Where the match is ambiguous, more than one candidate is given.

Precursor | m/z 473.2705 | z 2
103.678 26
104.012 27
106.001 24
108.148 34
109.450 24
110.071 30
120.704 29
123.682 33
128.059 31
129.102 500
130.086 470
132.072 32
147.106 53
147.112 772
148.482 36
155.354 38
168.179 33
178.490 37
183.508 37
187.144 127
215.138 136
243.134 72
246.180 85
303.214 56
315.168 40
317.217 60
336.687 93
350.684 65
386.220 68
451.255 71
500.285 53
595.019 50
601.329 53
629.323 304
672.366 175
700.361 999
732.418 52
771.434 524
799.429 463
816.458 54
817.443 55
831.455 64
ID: TLREQ[Deamidated]AVK [very high, 98%]
PTMs: deamidation on Q5 | Theoretical neutral mass: 944.5291 Da | Precursor error: -2.8 ppm | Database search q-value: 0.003 | Observed mass: 944.526 Da | Order taken from the database: T1-L2, R3-E4
Marked peaks: 147.112 = y1 | 246.180 = y2 | 317.217 = y3 | 215.138 = b2 | 500.285 = b4 | 629.323 = b5 | 315.168 = b5++ | 700.361 = b6 | 350.684 = b6++ | 799.429 = b7 | 129.102 = y1-H2O | 130.086 = y1-NH3 | 187.144 = a2 | 601.329 = a5 | 672.366 = a6 | 771.434 = a7

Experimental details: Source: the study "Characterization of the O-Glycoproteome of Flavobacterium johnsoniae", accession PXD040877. Source species: Flavobacterium johnsoniae UW101. The sample: strain: UW101; extract: SDS-PAGE gel bands, trypsin digest. Protease used: trypsin. Spectrometer: Orbitrap Fusion Lumos.